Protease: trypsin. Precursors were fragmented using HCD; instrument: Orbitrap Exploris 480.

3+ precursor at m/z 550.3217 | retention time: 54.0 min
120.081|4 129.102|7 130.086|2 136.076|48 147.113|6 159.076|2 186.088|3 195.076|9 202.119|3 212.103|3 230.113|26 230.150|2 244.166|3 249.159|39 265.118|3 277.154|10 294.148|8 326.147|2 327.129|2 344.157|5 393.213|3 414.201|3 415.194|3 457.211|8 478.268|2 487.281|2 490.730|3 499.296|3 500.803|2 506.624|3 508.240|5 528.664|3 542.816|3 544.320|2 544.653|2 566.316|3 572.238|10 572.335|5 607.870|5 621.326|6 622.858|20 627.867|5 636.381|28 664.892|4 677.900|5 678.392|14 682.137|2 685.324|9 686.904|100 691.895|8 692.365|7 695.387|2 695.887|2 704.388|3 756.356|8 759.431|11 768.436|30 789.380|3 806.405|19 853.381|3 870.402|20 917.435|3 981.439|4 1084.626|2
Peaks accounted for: y1 +K at 147.113, y8²⁺ at 500.803, y10²⁺ +IT at 607.870, y11²⁺ +G at 636.381, y12²⁺ +T at 686.904, y13²⁺ +Y at 768.436, b2 +LY at 277.154, b12²⁺ at 695.387, y1-H2O at 129.102, y1-NH3 at 130.086, y9-NH3 at 1084.626, y9-NH3²⁺ at 542.816, y11-NH3²⁺ at 627.867, y12-H2O²⁺ at 677.900, y12-NH3²⁺ at 678.392, y13-H2O²⁺ at 759.431, a2 at 249.159, precursor-H2O³⁺ at 544.320, int TG at 159.076, int YT at 265.118, imm(Y) at 136.076, precursor-H2O³⁺ iso1 at 544.653, b12²⁺ iso1 at 695.887
Best candidate: LYTGITSNLNRRIK
Confidence in the match: confident
Modifications: none
Monoisotopic mass: 1647.9420 Da
Precursor mass error: +0.7 ppm
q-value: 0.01
Precursor neutral mass: 1647.943 Da
Order taken from the database: I5-T6, S7-R12